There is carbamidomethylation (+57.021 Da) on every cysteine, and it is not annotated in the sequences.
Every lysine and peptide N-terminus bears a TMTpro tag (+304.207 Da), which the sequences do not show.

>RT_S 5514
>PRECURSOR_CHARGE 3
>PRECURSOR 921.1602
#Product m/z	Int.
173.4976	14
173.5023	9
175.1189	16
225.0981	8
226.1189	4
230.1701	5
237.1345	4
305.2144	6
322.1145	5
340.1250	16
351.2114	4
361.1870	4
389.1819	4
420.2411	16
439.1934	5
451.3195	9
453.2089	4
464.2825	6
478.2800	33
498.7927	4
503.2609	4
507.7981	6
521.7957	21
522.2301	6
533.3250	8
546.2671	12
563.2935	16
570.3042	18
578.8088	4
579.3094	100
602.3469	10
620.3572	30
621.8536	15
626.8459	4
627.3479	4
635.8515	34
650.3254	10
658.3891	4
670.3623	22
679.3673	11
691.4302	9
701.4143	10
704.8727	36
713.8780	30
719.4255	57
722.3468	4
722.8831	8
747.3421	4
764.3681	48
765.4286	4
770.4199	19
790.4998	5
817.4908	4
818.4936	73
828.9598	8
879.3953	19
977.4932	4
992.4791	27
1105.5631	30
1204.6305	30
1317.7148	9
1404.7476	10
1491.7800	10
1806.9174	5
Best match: DLSVVHSDLSSIVILDNSPGAYR
Probability correct: 0.99
Molecular formula: C115[13C]7H198N30[15N]2O40
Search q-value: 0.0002
Precursor neutral mass: 2760.459 Da
Explained peaks: y1+ 175.1189, internal HS 225.0981, internal PGA 226.1189, internal VH 237.1345, whole tag 305.2144, internal HSD-H2O 322.1145, internal HSD 340.1250, internal PGAY 389.1819, b1+ 420.2411, internal VHSD 439.1934, internal HSDL 453.2089, b6++ 478.2800, b7++ 521.7957, b2+ 533.3250, y5-NH3+ 546.2671, y5+ 563.2935, b8-H2O++ 570.3042, b8++ 579.3094, b3-H2O+ 602.3469, b3+ 620.3572, b9-H2O++ 626.8459, b9-H2O++ M+1 627.3479, b9++ 635.8515, y6+ 650.3254, b10-H2O++ 670.3623, b10++ 679.3673, a4+ 691.4302, b4-H2O+ 701.4143, b11-H2O++ 713.8780, b4+ 719.4255, b11++ 722.8831, y7-NH3+ 747.3421, y7+ 764.3681, b12-H2O++ 770.4199, a5+ 790.4998, b5+ 818.4936, b13++ 828.9598, y8+ 879.3953, y9+ 992.4791, y10+ 1105.5631, y11+ 1204.6305, y12+ 1317.7148, y13+ 1404.7476, y14+ 1491.7800, y17+ 1806.9174

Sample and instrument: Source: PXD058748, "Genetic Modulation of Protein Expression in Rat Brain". The sample derives from Rattus norvegicus. Peptides were generated by digestion with trypsin. Fragmentation by HCD; spectra measured on Orbitrap Fusion.